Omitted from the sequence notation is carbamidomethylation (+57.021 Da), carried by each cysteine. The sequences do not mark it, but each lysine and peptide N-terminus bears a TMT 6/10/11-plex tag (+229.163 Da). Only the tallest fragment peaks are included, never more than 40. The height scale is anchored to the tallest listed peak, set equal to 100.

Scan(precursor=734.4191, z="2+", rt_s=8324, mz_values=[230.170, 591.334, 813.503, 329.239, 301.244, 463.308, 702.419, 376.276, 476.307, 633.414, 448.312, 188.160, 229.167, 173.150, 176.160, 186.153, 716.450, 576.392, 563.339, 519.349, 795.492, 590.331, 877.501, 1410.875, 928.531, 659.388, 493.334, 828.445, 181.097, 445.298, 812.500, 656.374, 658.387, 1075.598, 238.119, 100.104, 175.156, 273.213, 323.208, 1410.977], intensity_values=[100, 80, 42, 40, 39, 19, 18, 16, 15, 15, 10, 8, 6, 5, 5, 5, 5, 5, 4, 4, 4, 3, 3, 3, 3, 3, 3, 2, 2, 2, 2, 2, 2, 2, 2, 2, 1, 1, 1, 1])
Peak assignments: 230.17 intact tag | 301.24 a1 | 329.24 b1 | 376.28 y1 | 445.30 y2-H2O | 448.31 a2 | 463.31 y2 | 476.31 b2 | 563.34 a3 | 576.39 y3 | 591.33 b3 | 633.41 y4 | 702.42 precursor-CH4SO^2 | 716.45 y5-CH4SO | 813.50 y6-CH4SO | 828.45 b6-CH4SO | 877.50 y6 | 928.53 y7-CH4SO | 1075.60 y8-CH4SO
Best match: VFDPM[+15.9949]GLSK, probability 0.99
Chemical formula: C61[13C]8H112N12[15N]2O18S | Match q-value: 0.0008 | Protein: Light harvesting protein (Lhcf10_2, R1DCN2) | Taxon: Emiliania huxleyi | Precursor neutral mass: 1466.824 Da | Order taken from the database: P4-M5

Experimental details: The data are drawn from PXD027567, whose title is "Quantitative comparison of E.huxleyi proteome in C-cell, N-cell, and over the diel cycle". The biological source of the sample is Emiliania huxleyi. Quantitative TMT proteomics of whole-cell Emiliania huxleyi proteome over a 24 hour light/dark cycle, and comparing calcifying C-cells with non-calcifying N-cells. The design samples time points across the diel cycle. Peptides were generated by digestion with trypsin. The instrument was Q Exactive HF, and the fragmentation method was HCD.